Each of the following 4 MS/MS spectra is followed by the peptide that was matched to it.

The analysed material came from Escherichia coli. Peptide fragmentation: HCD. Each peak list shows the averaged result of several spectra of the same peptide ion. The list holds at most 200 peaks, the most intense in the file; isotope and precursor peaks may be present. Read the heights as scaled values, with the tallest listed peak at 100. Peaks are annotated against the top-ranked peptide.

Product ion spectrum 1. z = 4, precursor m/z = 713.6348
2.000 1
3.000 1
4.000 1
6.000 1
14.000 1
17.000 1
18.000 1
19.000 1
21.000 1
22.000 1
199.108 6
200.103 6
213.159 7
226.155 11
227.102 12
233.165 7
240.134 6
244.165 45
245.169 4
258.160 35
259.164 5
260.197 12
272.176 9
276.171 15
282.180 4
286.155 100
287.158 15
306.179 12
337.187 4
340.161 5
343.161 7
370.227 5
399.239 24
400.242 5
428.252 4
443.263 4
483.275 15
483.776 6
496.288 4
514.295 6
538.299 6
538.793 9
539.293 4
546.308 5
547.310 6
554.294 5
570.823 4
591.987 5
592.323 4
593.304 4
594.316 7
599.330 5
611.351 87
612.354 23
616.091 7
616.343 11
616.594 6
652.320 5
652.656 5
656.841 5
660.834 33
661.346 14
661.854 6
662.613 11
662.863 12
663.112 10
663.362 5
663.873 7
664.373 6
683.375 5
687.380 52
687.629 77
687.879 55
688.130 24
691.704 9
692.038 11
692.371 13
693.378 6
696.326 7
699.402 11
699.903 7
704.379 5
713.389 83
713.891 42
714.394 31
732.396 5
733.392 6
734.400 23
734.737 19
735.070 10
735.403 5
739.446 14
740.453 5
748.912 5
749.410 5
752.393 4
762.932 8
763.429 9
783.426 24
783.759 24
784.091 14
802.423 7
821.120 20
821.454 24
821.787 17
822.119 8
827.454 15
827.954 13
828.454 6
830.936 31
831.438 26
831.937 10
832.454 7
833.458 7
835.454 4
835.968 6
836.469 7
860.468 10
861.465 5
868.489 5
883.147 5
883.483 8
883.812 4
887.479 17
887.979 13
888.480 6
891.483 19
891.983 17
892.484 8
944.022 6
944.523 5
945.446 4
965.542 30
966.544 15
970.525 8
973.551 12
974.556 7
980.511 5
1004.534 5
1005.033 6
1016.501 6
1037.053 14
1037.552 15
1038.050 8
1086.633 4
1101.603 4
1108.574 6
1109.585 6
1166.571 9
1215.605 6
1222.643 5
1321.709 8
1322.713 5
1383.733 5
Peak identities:
* 199.11 = int PE-CO
* 200.10 = int AQ
* 226.16 = y2-H2O
* 227.10 = int PE
* 240.13 = int PAA
* 244.17 = y2
* 245.17 = y2 isotope
* 258.16 = a2
* 259.16 = a2 isotope
* 276.17 = int FK
* 286.16 = b2
* 287.16 = b2 isotope
* 306.18 = y6 2+
* 370.23 = y7 2+
* 399.24 = b3
* 400.24 = b3 isotope
* 428.25 = int KGEI
* 443.26 = y4
* 483.28 = y9 2+
* 483.78 = y9 2+ isotope
* 514.30 = y5
* 538.30 = y10-H2O 2+
* 538.79 = y10-NH3 2+
* 539.29 = y10-NH3 2+ isotope
* 546.31 = b4
* 547.31 = y10 2+
* 594.32 = int PEKPAA
* 611.35 = y6
* 612.35 = y6 isotope
* 687.88 = y13-H2O 2+
* 732.40 = y14 2+
* 739.45 = y7
* 740.45 = y7 isotope
* 860.47 = b7
* 861.47 = b7 isotope
* 868.49 = y8
* 965.54 = y9
* 966.54 = y9 isotope
* 973.55 = b8
* 974.56 = b8 isotope
* 1086.63 = b9
* 1222.64 = y11
* 1321.71 = y12
* 1322.71 = y12 isotope
Likeliest peptide: VWIFKGEILGGM(+57.02)AAVEQPEKPAAQPK
Assignment confidence: almost certain
PTMs: carbamidomethylation on M12
Theoretical neutral mass: 2850.5102 Da
From protein: Small ribosomal subunit protein uS3 (rpsC, P0A7V3)

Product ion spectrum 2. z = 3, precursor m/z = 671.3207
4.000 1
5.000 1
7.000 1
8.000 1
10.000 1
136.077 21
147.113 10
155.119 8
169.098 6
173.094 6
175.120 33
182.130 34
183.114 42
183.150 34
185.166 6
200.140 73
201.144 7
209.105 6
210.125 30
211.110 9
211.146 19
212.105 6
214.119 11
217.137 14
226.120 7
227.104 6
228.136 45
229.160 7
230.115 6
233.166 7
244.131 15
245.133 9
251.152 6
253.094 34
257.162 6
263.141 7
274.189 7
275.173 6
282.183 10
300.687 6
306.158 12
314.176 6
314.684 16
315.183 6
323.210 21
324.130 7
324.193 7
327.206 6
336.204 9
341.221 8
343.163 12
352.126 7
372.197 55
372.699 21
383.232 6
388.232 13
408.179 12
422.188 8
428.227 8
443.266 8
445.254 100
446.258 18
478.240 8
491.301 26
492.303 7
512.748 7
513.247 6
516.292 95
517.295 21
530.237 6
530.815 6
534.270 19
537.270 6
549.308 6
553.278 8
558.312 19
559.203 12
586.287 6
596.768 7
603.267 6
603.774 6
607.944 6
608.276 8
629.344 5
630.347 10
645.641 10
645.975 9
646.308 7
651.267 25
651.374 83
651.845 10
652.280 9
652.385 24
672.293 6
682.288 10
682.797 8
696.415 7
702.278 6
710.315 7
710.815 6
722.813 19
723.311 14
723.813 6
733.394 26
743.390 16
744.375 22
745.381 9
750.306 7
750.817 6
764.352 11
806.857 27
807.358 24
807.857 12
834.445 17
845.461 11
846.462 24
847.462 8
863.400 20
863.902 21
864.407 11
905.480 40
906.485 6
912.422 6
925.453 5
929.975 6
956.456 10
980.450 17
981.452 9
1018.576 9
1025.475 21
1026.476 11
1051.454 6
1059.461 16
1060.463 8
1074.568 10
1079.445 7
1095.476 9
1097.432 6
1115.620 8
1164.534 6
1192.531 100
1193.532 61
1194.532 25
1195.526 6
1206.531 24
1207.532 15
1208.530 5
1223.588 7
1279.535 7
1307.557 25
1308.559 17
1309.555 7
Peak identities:
* 175.12 = y1
* 200.14 = a2
* 201.14 = a2 isotope
* 210.13 = b2-H2O
* 211.11 = b2-NH3
* 228.14 = b2
* 257.16 = y2-NH3
* 274.19 = y2
* 282.18 = int LPA
* 306.16 = int PAH
* 314.68 = b6-H2O 2+
* 315.18 = b6-H2O 2+ isotope
* 323.21 = b3-H2O
* 324.13 = int AHD
* 324.19 = b3-NH3
* 341.22 = b3
* 372.20 = b7-H2O 2+
* 372.70 = b7-H2O 2+ isotope
* 388.23 = y3
* 428.23 = y4-NH3
* 445.25 = y4
* 446.26 = y4 isotope
* 478.24 = b9-H2O 2+
* 491.30 = b5-H2O
* 492.30 = b5-H2O isotope
* 516.29 = y5
* 517.30 = y5 isotope
* 629.34 = b6-NH3
* 743.39 = b7-H2O
* 744.38 = b7-NH3
* 745.38 = b7-NH3 isotope
* 956.46 = b9-NH3
Likeliest peptide: QVLPAHDPDC(+57.02)FLCAGNVR
Assignment confidence: highly likely
PTMs: carbamidomethylation on C10
Theoretical neutral mass: 2010.9404 Da
From protein: Galactose-1-phosphate uridylyltransferase (galT, P09148)

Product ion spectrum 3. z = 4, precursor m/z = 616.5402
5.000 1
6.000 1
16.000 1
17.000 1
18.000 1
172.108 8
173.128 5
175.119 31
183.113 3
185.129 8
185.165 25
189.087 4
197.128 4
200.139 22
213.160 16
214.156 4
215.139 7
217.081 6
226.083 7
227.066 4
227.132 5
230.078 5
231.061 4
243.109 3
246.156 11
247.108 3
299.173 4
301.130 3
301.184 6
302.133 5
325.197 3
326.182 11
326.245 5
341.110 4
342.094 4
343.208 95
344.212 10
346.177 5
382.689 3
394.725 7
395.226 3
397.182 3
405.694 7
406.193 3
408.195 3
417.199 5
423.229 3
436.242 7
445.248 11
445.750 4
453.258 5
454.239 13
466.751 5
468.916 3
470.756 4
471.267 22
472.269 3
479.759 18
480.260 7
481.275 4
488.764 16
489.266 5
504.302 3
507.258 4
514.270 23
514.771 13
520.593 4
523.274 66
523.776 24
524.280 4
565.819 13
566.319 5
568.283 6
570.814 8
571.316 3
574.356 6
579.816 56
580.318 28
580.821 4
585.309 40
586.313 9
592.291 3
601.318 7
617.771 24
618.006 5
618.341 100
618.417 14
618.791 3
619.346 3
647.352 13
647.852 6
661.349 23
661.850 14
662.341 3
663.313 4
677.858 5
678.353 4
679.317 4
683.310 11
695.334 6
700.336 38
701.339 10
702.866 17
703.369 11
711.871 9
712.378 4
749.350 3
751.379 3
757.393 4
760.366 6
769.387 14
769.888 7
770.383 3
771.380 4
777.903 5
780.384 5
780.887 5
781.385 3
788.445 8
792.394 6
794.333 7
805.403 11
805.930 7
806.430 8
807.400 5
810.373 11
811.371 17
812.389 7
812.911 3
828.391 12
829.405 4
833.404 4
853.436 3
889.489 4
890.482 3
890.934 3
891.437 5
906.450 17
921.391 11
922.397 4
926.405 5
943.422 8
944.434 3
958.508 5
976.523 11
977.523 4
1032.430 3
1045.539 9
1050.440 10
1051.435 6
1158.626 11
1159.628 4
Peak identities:
* 172.11 = y3 2+
* 175.12 = y1
* 185.17 = a2
* 213.16 = b2
* 246.16 = y2
* 325.20 = y3-H2O
* 326.18 = y3-NH3
* 343.21 = y3
* 344.21 = y3 isotope
* 405.69 = y7-H2O 2+
* 406.19 = y7-H2O 2+ isotope
* 453.26 = y4-H2O
* 454.24 = y4-NH3
* 471.27 = y4
* 472.27 = y4 isotope
* 481.28 = b6-CH4SO
* 568.28 = y5-NH3
* 585.31 = y5
* 586.31 = y5 isotope
* 683.31 = y6-NH3
* 700.34 = y6
* 701.34 = y6 isotope
* 788.45 = b9-CH4SO
* 811.37 = y7-NH3
* 828.39 = y7
* 829.41 = y7 isotope
* 889.49 = b10-CH4SO
* 890.48 = b10-CH4SO isotope
* 943.42 = y8
* 944.43 = y8 isotope
* 976.52 = b11-CH4SO
* 977.52 = b11-CH4SO isotope
Likeliest peptide: LVAM(+15.99)GGIGHTSCLYTDQDNQPAR
Assignment confidence: highly likely
PTMs: oxidation on M4
Theoretical neutral mass: 2462.1318 Da
From protein: Bifunctional aldehyde-alcohol dehydrogenase AdhE (adhE, P0A9Q7)

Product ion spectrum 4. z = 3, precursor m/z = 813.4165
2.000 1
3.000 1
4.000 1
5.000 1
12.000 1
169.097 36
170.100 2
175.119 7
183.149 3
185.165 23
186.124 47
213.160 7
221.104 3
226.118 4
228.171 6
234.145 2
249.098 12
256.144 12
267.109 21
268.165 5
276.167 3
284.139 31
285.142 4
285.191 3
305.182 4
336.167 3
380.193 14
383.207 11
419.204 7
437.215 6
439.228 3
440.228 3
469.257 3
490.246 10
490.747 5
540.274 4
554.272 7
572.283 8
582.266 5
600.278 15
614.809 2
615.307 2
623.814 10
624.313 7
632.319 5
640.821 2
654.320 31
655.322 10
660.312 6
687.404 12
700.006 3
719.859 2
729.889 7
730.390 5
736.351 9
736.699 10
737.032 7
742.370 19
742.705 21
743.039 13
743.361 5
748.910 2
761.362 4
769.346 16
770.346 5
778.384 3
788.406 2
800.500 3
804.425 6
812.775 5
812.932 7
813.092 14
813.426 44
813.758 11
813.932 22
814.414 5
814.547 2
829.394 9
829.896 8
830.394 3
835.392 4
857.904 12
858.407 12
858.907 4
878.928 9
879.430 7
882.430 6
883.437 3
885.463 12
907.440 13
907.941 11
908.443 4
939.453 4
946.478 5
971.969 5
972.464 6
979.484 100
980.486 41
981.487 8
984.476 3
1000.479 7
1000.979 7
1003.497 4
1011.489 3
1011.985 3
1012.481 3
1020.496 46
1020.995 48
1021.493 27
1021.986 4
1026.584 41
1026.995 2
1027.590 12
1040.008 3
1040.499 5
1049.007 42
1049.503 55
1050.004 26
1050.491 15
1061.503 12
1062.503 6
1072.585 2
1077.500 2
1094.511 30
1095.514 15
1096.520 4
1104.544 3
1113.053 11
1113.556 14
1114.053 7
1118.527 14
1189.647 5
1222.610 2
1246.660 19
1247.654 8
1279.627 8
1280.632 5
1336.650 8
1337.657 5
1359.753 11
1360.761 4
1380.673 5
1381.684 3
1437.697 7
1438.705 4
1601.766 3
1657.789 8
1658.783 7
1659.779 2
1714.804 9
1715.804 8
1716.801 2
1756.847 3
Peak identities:
* 175.12 = y1
* 185.17 = a2
* 213.16 = b2
* 276.17 = y2
* 439.23 = y3
* 490.25 = y8 2+
* 490.75 = y8 2+ isotope
* 540.27 = y4
* 654.32 = y5
* 655.32 = y5 isotope
* 700.01 = y18 3+
* 742.71 = y19 3+
* 743.04 = y19 3+ isotope
* 743.36 = y19 3+ 2nd isotope
* 769.35 = y6
* 770.35 = y6 isotope
* 813.43 = precursor 3+
* 813.76 = precursor 3+ isotope
* 829.39 = y15 2+
* 829.90 = y15 2+ isotope
* 830.39 = y15 2+ 2nd isotope
* 878.93 = y16 2+
* 879.43 = y16 2+ isotope
* 882.43 = y7
* 883.44 = y7 isotope
* 979.48 = y8
* 980.49 = y8 isotope
* 981.49 = y8 2nd isotope
* 1040.50 = y18-H2O 2+
* 1094.51 = y9
* 1095.51 = y9 isotope
* 1096.52 = y9 2nd isotope
* 1104.54 = y19-H2O 2+
* 1222.61 = y10
* 1279.63 = y11
* 1280.63 = y11 isotope
* 1380.67 = y12
* 1381.68 = y12 isotope
* 1657.79 = y15
* 1658.78 = y15 isotope
* 1659.78 = y15 2nd isotope
* 1756.85 = y16
Likeliest peptide: LVKPW(+58.01)VGGYTGKDPLDNTYTR
Assignment confidence: almost certain
PTMs: carboxymethylation on W5
Theoretical neutral mass: 2437.2278 Da
From protein: Periplasmic oligopeptide-binding protein OppA (oppA, P23843)